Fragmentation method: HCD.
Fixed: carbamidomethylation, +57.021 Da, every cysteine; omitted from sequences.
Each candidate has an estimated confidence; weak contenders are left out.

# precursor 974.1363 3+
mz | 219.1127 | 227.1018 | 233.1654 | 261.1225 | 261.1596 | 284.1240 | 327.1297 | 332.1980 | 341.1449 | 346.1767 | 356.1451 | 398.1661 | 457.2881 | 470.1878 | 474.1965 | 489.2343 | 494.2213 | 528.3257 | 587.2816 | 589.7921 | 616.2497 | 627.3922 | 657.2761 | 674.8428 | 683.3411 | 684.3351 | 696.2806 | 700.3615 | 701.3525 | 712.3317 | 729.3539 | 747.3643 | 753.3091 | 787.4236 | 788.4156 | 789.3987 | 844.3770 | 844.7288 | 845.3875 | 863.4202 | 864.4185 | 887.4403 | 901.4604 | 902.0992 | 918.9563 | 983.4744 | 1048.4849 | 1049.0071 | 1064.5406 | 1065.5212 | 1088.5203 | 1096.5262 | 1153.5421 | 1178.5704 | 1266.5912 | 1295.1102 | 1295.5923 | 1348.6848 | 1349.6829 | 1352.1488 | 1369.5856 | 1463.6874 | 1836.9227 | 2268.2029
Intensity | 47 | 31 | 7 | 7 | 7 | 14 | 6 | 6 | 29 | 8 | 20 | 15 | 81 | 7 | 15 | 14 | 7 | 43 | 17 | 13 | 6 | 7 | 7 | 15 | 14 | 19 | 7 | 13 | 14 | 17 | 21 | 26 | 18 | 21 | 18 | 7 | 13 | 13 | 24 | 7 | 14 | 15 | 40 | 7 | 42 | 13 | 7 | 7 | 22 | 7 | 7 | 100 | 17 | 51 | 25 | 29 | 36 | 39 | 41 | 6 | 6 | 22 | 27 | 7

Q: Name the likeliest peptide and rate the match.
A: AFLGPENPEEPYLDGINYNCVAPGKR
P(correct): 99%

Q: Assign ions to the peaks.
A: b2 (219.1127); int(PE) (227.1018); int(FL-CO) (233.1654); int(PY) (261.1225); int(FL) (261.1596); int(GPE) (284.1240); b3 (332.1980); int(PEN) (341.1449); int(PEE) (356.1451); int(GPEN) (398.1661); y4 (457.2881); int(ENPE) (470.1878); int(PYLD) (489.2343); y5 (528.3257); y10^2 (589.7921); y6 (627.3922); y12^2 (674.8428); int(PENPEE) (696.2806); b7-NH3 (712.3317); b7 (729.3539); y7 (787.4236); y8 (901.4604); y16^2 (918.9563); y17^2 (983.4744); y9 (1064.5406); y19^2 (1096.5262); y20^2 (1153.5421); y10 (1178.5704); y22^2 (1266.5912); y23^2 (1295.1102); y12 (1348.6848); y12 M+1 (1349.6829); y13 (1463.6874); y16 (1836.9227)